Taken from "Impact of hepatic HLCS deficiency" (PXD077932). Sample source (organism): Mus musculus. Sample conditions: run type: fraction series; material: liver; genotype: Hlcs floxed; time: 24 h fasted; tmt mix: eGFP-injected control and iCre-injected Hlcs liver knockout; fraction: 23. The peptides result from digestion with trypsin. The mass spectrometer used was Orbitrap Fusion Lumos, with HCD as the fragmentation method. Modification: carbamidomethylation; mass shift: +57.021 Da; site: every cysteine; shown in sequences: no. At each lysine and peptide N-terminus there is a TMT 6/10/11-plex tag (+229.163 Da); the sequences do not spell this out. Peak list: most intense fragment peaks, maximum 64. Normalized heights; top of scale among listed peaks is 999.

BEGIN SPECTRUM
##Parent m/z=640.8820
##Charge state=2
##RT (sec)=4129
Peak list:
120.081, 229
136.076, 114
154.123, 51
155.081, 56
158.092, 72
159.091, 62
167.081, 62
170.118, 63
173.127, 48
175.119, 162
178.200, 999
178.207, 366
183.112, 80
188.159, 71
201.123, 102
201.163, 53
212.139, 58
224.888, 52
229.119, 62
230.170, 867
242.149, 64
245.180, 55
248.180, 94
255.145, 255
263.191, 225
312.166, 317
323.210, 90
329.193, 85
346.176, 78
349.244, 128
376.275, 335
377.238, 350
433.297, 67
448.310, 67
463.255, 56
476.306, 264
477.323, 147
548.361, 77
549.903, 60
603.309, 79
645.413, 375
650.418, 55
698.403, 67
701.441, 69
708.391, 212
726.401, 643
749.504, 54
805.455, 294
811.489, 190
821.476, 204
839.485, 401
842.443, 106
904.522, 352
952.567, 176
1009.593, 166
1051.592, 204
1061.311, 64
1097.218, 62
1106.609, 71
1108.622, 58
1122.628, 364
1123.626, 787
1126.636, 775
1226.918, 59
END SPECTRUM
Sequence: FVYSLLGPR (very strong, 99%)
Modifications: only the fixed ones | Elemental formula: C59[13C]4H98N13[15N]O14 | Calculated monoisotopic mass: 1279.7491 Da | Error: +0.2 ppm | Intensity explained: 46% | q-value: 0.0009 | Organism: Mus musculus | Observed mass: 1279.749 Da | Order not fixed by the main ion series: Y3-S4
Fragment annotation:
120.081 Imm-F
136.076 Imm-Y
158.092 y1-NH3
175.119 y1
230.170 intact tag
255.145 y2-NH3
312.166 y3-NH3
329.193 y3
349.244 a1
377.238 b1
448.310 a2
463.255 int. VYSL
476.306 b2
698.403 a4
708.391 b4-H2O
726.401 b4
805.455 y7
811.489 a5
821.476 b5-H2O
839.485 b5
904.522 y8
952.567 b6
1009.593 b7